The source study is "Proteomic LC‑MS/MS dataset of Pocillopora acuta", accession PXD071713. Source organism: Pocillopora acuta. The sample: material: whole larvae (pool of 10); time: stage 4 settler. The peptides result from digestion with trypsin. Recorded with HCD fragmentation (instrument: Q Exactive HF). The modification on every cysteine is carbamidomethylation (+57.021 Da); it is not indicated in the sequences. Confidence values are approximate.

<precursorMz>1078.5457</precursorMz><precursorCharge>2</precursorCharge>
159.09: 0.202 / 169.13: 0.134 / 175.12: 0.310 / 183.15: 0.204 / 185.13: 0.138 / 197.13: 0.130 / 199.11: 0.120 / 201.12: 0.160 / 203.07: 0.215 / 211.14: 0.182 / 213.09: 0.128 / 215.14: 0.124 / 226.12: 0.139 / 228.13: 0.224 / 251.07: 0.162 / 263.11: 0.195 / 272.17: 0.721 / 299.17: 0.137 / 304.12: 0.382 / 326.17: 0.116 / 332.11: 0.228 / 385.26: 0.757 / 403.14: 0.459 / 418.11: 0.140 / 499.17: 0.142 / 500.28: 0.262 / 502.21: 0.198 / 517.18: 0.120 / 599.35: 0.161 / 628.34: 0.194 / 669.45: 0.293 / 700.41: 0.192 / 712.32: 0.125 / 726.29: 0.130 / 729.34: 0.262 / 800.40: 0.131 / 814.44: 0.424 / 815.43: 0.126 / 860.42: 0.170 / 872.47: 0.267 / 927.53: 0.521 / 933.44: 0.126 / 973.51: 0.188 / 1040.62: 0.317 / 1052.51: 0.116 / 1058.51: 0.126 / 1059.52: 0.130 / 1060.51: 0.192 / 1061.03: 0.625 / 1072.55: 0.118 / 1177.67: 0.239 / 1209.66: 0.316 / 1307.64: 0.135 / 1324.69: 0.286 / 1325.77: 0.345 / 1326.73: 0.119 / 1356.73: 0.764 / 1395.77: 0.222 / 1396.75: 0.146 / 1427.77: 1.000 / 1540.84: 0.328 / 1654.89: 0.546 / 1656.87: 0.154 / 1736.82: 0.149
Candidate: unknown